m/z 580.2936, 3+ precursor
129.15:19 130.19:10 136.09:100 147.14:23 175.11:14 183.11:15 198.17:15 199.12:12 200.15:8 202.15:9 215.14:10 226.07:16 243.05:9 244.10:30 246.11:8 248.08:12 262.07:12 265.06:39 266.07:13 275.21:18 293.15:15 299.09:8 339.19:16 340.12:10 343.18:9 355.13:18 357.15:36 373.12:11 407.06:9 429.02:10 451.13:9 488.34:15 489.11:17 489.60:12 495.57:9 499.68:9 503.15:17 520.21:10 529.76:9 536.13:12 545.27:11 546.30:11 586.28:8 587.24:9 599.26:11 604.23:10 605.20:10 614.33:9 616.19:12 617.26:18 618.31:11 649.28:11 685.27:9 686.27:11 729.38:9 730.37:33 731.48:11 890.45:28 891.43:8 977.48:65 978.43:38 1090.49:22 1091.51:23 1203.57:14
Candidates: {"YENELLSC[+57.0215]LENVKK": "99%"}
Modifications: carbamidomethylation on C8
Formula: C75H123N19O26S
Calculated mass: 1737.8607 Da
Precursor error: -1.0 ppm
Source protein: Uncharacterized protein (Tery_3104, Q10ZT7)
Order taken from the database: Y1-E2, N11-V12
Ion assignments:
136.09  immonium Y
147.14  y1
265.06  a2
275.21  y2
293.15  b2
357.15  y3-NH3
407.06  b3
488.34  y4
489.60  y8²⁺
536.13  b4
546.30  y9²⁺
599.26  y5-H2O
617.26  y5
649.28  b5
730.37  y6
731.48  y6 13C
890.45  y7
891.43  y7 13C
977.48  y8
978.43  y8 13C
1090.49  y9
1203.57  y10

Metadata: The sample derives from Trichodesmium erythraeum IMS101. Sample conditions: strain: IMS101. enzyme=trypsin. The peptides were measured on Orbitrap Fusion. MS2 resolution: low (0.5 m/z tolerance).